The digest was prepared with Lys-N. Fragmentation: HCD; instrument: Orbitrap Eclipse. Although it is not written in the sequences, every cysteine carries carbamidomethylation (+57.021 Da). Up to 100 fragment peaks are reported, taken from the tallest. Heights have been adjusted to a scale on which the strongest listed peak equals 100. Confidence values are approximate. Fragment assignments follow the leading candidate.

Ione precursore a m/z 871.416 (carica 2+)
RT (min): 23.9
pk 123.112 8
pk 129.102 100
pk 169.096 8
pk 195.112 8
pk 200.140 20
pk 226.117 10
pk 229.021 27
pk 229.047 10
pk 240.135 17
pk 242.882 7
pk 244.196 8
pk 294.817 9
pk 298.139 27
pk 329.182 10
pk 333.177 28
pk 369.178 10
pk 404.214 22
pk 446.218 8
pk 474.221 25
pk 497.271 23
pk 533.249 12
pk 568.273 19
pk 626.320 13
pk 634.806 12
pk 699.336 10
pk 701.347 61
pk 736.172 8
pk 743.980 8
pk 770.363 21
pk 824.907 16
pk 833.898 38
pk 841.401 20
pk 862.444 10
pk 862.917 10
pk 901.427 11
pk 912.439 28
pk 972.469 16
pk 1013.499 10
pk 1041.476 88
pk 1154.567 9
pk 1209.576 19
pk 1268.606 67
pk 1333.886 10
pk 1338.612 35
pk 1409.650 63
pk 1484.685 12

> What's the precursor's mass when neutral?
It is 1740.817 Da, since (m/z − 1.00728) × 2 gives that value.

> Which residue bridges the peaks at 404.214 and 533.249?
The distance between the peaks is 129.035, which fits the residue mass of glutamate (E), 129.043.

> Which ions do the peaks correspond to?
1041.476 b10, 1268.606 y13, 1409.650 b14, 701.347 y7, 833.898 b16++, 1338.612 b13, 333.177 y3, 912.439 b9, 298.139 internal AEP, 474.221 b4, 497.271 internal PAEAK, 404.214 y4, 770.363 b7, 841.401 b8, 200.140 internal AK, 1209.576 b12, 568.273 internal PQAAAE, 240.135 b2-H2O, 824.907 b16-H2O++, 972.469 y10, 533.249 y5, 1484.685 y15, 634.806 y13++, 901.427 y9, 699.336 b6, 329.182 internal EAK, 226.117 internal PQ, 369.178 internal AAEP, 862.917 precursor-NH3++, 169.096 internal PA

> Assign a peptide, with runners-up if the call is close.
* KESEPQAAAEPAEAKEG [99%]

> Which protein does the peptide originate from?
Brain acid soluble protein 1 (BASP1, P80723), residues 38 to 54.

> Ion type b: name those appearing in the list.
b4, b6, b7, b8, b9, b10, b12, b13, b14 and b16.